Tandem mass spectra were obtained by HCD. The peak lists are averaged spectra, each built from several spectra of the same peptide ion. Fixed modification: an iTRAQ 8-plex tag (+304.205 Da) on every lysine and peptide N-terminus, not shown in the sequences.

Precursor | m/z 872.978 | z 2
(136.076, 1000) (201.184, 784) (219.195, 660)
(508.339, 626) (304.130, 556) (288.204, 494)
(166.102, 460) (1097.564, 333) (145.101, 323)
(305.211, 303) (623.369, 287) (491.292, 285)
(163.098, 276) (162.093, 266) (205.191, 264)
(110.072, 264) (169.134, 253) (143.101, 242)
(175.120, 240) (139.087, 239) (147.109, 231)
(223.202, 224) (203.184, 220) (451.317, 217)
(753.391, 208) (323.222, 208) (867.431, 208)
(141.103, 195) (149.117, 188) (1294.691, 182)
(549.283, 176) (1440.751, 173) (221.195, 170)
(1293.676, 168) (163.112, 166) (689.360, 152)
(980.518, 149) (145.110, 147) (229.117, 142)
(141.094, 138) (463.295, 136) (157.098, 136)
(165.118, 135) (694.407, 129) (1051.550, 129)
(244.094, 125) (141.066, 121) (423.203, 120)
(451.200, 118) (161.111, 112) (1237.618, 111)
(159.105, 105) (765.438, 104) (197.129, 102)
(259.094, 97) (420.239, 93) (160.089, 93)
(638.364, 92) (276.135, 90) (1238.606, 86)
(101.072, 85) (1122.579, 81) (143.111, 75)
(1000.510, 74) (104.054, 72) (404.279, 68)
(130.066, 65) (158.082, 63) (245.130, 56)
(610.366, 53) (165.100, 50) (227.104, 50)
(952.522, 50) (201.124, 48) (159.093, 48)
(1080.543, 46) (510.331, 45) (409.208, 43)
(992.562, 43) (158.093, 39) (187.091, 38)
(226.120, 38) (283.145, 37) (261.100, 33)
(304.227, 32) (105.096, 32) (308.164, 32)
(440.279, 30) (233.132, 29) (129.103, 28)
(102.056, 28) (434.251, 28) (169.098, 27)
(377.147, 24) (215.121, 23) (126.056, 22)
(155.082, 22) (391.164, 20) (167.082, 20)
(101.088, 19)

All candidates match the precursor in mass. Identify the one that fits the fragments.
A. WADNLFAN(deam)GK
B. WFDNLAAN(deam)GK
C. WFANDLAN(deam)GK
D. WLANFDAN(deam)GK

WFDNLAAN(deam)GK, option B.

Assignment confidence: 0.99
Ions assigned:
m/z 451.317: y1
m/z 508.339: y2
m/z 623.369: y3
m/z 694.407: y4
m/z 765.438: y5
m/z 992.562: y7
m/z 491.292: b1
m/z 638.364: b2
m/z 753.391: b3
m/z 867.431: b4
m/z 980.518: b5
m/z 1051.550: b6
m/z 1122.579: b7
m/z 1237.618: b8
m/z 463.295: a1
m/z 610.366: a2
m/z 952.522: a5
m/z 159.093: imm(W)
m/z 305.211: cleaved tag
m/z 1238.606: b8 13C